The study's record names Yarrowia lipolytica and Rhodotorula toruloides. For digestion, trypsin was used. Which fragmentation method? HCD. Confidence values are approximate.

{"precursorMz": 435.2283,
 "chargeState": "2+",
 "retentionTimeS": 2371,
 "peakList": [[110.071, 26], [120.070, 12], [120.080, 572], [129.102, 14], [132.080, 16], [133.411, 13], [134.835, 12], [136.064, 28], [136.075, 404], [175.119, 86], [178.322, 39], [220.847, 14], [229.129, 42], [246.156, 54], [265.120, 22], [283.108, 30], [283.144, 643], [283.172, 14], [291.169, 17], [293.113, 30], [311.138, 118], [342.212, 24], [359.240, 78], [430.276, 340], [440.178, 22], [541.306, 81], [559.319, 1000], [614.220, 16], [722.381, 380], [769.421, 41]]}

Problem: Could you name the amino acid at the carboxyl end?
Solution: Arginine, R.

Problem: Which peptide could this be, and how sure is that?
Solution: FYEALAR, probability 95%

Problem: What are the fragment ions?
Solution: 120.080 Imm-F | 136.075 Imm-Y | 175.119 y1 | 229.129 y2-NH3 | 246.156 y2 | 265.120 internal-YE-CO | 283.144 a2 | 293.113 internal-YE | 311.138 b2 | 342.212 y3-NH3 | 359.240 y3 | 430.276 y4 | 440.178 b3 | 541.306 y5-H2O | 559.319 y5 | 722.381 y6